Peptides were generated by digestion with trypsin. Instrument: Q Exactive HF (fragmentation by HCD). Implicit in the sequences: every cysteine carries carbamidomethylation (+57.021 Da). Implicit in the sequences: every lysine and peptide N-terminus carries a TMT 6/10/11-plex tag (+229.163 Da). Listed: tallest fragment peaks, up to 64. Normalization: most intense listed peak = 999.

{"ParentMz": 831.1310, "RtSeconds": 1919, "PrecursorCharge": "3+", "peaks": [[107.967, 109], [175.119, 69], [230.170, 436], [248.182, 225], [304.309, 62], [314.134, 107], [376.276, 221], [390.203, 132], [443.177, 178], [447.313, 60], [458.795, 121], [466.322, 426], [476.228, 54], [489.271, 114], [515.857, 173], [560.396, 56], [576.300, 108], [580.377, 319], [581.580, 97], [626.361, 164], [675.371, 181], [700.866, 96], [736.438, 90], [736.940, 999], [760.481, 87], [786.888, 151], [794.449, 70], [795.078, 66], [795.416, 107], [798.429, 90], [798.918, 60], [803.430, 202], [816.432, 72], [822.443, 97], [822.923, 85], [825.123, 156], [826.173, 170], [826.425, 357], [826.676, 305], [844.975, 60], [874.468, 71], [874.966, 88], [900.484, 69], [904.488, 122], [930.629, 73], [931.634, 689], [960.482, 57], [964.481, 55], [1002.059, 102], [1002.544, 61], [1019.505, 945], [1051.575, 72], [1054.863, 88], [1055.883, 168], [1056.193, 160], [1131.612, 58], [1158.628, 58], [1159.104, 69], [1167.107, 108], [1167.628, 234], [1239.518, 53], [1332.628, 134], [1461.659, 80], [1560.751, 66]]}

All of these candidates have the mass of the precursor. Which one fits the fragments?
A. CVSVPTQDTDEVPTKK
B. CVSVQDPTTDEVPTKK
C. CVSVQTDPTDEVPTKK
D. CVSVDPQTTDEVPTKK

CVSVQTDPTDEVPTKK, candidate C. Number of matched b and y ions: 14 for A, 16 for B, 19 for C and 14 for D.

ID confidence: confident, 99%
Interpreted peaks:
736.94: y9++
1019.51: b7
931.63: y4
230.17: intact tag
466.32: y4++
580.38: y6++
376.28: y1
803.43: b5
675.37: b4
443.18: PTDE internal
515.86: y5++
825.12: precursor-H2O+++
1332.63: b10
390.20: b1
904.49: b6
489.27: b2
576.30: b3
314.13: TDP internal
1002.06: y14++
1461.66: b11
794.45: y10++
900.48: y12-NH3++
1560.75: b12
844.98: y11++